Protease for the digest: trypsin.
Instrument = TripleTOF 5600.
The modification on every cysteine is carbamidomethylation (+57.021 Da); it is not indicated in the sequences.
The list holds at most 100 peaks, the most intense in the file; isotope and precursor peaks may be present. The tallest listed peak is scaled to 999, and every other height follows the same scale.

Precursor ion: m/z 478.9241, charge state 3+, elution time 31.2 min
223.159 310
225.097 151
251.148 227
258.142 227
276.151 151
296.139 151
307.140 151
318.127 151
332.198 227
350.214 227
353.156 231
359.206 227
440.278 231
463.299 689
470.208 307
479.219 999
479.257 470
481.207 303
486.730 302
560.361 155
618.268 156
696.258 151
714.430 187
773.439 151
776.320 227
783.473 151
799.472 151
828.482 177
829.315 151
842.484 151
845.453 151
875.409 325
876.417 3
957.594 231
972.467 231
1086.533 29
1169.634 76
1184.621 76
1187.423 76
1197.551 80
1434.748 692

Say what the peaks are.
* 1434.75 = precursor
* 463.30 = b4
* 875.41 = y8
* 223.16 = a2
* 481.21 = y4
* 486.73 = y9²⁺
* 353.16 = y6²⁺
* 972.47 = y9
* 251.15 = b2
* 350.21 = b3
* 618.27 = y5
* 560.36 = b5
* 225.10 = int(SH)
* 307.14 = y2
* 799.47 = b8-H2O
* 1184.62 = y11
* 876.42 = y8 M+1

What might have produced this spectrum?
HLVLPVASHSSCK
How sure: secure

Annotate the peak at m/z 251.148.
The annotation at m/z 251.148 is b2, which stands for the first 2 residues (HL), charge 1+.